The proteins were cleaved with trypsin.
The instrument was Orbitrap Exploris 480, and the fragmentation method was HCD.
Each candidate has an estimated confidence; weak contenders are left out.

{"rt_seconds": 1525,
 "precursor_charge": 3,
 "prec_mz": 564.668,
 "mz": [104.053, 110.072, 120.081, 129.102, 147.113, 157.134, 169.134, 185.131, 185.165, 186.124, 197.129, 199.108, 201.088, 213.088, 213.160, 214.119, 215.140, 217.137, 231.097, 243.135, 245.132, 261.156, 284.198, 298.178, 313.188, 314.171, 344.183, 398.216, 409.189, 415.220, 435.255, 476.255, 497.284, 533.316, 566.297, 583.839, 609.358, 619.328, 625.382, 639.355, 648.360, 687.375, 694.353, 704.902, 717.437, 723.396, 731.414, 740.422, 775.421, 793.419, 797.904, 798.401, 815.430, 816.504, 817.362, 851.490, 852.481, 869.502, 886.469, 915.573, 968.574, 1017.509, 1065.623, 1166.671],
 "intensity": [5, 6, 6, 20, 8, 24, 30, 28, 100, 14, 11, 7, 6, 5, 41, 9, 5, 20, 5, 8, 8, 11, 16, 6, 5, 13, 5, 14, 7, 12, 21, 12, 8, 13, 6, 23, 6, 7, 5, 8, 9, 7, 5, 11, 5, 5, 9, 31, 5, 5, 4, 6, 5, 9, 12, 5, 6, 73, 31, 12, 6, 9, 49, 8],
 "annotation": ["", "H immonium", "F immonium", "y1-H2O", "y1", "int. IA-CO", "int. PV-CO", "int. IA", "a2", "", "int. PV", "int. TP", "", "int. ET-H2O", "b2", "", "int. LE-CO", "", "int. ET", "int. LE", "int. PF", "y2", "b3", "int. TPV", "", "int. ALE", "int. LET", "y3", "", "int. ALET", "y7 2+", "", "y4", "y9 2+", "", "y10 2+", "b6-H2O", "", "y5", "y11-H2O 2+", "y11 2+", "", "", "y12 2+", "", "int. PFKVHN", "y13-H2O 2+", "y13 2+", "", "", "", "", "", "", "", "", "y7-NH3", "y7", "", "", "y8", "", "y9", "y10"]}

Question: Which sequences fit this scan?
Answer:
1. VIALETPVPFKVHNK | confident